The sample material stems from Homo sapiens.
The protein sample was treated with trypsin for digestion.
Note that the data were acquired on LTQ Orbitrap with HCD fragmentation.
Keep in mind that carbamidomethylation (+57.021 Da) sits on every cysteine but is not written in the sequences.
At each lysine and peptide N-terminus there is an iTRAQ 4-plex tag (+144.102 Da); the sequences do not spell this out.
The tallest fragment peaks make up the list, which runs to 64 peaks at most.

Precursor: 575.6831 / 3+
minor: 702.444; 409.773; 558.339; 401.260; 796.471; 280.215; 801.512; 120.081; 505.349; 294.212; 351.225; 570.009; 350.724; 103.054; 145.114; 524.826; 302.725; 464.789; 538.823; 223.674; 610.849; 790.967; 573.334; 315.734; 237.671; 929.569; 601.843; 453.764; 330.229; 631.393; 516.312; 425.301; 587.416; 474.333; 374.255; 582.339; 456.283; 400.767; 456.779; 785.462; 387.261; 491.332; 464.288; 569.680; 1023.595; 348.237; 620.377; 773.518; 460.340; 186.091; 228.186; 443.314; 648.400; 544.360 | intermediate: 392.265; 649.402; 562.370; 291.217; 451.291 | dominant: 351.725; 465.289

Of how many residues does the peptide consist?
Residue count: 12.

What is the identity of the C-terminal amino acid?
K, lysine.

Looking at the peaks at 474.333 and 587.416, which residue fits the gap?
Difference 113.083, in line with leucine or isoleucine (L/I) (residue mass 113.084).

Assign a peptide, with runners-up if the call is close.
GKLDVQFSGLTK [high, 99%]

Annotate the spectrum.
[(291.217, "y1+ +K"), (392.265, "y2+ +T"), (505.349, "y3+ +L"), (562.370, "y4+ +G"), (649.402, "y5+ +S"), (796.471, "y6+ +F"), (1023.595, "y8+ +VQ"), (474.333, "b2+ +GK"), (237.671, "b2++"), (587.416, "b3+ +L"), (294.212, "b3++"), (702.444, "b4+ +D"), (351.725, "b4++"), (801.512, "b5+ +V"), (401.260, "b5++"), (929.569, "b6+ +Q"), (465.289, "b6++"), (538.823, "b7++ +F"), (582.339, "b8++ +S"), (610.849, "b9++ +G"), (374.255, "y2-H2O+"), (544.360, "y4-H2O+"), (631.393, "y5-H2O+"), (453.764, "y7-H2O++"), (456.283, "b6-H2O++"), (456.779, "b6-NH3++"), (573.334, "b8-H2O++"), (601.843, "b9-H2O++"), (773.518, "a5+"), (569.680, "precursor-H2O+++"), (570.009, "precursor-NH3+++"), (120.081, "Imm-F")]

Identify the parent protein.
Filamin-A (FLNA, P21333), residues 905 to 916.